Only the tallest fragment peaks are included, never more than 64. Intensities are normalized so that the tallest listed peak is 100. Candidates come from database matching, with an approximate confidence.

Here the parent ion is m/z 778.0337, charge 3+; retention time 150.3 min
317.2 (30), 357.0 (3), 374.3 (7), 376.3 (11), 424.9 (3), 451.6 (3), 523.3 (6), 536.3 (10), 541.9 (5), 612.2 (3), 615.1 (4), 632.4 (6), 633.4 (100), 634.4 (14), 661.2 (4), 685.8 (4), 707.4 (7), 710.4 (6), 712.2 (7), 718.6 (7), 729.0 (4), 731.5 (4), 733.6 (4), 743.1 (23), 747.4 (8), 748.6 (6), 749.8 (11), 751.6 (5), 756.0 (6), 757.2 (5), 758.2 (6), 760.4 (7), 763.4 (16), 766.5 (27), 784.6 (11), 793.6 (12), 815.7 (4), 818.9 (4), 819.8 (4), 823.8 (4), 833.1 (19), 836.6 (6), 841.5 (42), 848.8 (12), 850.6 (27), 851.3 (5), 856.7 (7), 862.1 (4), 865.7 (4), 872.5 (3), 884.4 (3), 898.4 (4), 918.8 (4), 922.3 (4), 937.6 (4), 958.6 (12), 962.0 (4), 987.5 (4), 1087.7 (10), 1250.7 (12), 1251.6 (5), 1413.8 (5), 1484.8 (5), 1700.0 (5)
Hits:
#1 DAHMFWWLYYATNPC[+57.0215]K[+229.1629] - 99%
Mods: carbamidomethylation on C15 and a TMT 6/10/11-plex tag on K16 | Precursor mass error: -0.7 ppm | Share of listed intensity explained: 60% | Backbone bonds with an ion: 8 of 15 | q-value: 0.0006 | Source protein: Retinoid-inducible serine carboxypeptidase (Scpep1, Q920A5) | Protein's organism: Mus musculus | Neutral mass: 2331.079 Da
Fragment assignments: 376.3 -> y1, 536.3 -> y2, 633.4 -> y3, 317.2 -> y3++, 747.4 -> y4, 374.3 -> y4++, 848.8 -> y5, 424.9 -> y5++, 541.9 -> y7++, 1087.7 -> b8, 1250.7 -> b9, 1413.8 -> b10, 707.4 -> b10++, 1484.8 -> b11, 743.1 -> b11++, 793.6 -> b12++, 1700.0 -> b13, 850.6 -> b13++, 784.6 -> b12-H2O++, 841.5 -> b13-H2O++, 760.4 -> a6, 634.4 -> y3 isotope, 1251.6 -> b9 isotope

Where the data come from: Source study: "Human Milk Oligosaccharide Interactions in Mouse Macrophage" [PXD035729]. Source organism: Mus musculus. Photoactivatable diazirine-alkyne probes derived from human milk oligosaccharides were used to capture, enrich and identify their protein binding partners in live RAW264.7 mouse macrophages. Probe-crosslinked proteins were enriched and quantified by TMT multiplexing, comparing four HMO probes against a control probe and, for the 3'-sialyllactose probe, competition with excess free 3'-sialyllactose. Conditions of this sample: strain: RAW 264.7; material: macrophage cells; extract: streptavidin enrichment of probe-crosslinked proteins. Digestion of the proteins employed trypsin. Frag. method: CID. Fragment tolerance: 0.5 m/z.